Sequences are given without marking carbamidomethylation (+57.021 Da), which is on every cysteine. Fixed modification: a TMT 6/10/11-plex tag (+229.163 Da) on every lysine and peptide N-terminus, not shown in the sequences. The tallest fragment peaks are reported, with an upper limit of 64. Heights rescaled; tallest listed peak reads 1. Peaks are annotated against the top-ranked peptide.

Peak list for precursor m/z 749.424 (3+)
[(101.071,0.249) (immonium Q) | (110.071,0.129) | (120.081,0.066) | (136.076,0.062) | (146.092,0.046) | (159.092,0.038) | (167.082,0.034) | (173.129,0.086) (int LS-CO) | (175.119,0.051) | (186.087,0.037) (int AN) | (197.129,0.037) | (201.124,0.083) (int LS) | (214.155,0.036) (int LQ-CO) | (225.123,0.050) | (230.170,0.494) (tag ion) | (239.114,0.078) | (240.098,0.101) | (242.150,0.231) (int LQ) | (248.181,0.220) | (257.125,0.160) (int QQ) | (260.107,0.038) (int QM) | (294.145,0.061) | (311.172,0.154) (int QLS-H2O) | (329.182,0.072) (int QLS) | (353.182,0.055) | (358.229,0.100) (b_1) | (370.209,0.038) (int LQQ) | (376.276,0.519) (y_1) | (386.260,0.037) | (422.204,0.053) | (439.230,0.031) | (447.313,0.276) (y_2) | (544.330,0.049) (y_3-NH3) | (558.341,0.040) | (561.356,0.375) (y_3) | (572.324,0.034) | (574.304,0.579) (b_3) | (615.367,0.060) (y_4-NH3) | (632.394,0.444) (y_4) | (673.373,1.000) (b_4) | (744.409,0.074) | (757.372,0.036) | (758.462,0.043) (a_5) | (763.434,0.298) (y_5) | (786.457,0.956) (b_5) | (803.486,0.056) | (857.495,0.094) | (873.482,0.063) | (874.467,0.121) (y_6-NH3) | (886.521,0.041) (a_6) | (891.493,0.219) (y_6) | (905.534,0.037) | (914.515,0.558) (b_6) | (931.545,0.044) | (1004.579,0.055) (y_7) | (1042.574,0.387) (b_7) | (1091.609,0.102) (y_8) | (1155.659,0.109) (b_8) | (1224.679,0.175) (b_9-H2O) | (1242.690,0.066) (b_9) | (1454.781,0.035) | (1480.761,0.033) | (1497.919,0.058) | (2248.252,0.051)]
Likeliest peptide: QTDVLQQLSIQMANAK (prob. 0.99)
Mods: only the fixed ones | Chemical formula: C91[13C]8H170N24[15N]2O30S | Calculated monoisotopic mass: 2245.2506 Da | Bond coverage: 14 of 15 | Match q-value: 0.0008 | Protein: Cytoplasmic dynein 1 heavy chain 1 (DYNC1H1, Q14204) | Species: Homo sapiens

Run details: Taxon: Homo sapiens. Experimental condition: material: esophageal biopsy; multiplexed: Barrett's esophagus, paired adjacent normal and non-Barrett's control biopsies. Enzyme used for proteolysis: trypsin. Tandem mass spectra were obtained on Q Exactive HF-X. The peak lists were processed by MaxQuant, which moves fragments of known charge to their 1+ m/z.